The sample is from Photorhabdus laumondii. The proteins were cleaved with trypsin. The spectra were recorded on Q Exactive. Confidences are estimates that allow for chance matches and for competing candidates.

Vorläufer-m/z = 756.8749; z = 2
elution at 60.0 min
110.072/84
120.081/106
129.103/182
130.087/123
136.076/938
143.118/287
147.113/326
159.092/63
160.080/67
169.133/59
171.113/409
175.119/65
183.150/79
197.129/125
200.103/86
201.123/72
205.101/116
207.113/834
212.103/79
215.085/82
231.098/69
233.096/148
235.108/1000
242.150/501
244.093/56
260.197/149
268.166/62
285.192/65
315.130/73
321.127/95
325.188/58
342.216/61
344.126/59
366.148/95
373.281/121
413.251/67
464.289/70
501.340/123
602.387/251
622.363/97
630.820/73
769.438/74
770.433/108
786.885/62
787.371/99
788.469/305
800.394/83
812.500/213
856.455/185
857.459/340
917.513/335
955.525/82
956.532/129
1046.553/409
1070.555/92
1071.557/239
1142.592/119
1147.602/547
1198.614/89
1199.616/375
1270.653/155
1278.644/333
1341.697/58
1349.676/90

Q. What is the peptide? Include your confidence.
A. YAMTEEWTQLIK (0.99)

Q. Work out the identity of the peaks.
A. 129.103 = y1-H2O; 130.087 = y1-NH3; 136.076 = Imm-Y; 147.113 = y1; 159.092 = Imm-W; 205.101 = internal-MT-CO; 207.113 = a2; 215.085 = internal-MT-H2O; 231.098 = internal-TE; 233.096 = internal-MT; 235.108 = b2; 260.197 = y2; 366.148 = b3; 373.281 = y3; 501.340 = y4; 602.387 = y5; 630.820 = y10-H2O²⁺; 788.469 = y6; 917.513 = y7; 1046.553 = y8; 1147.602 = y9; 1278.644 = y10; 1349.676 = y11
Another precursor seems to contribute: GLAAGADVSFGTFGLK, 2+, precursor 755.90. Ions: 171.113 = b2; 242.150 = b3; 464.289 = y4; 622.363 = y6; 856.455 = y8; 955.525 = y9; 1070.555 = y10; 1198.614 = y12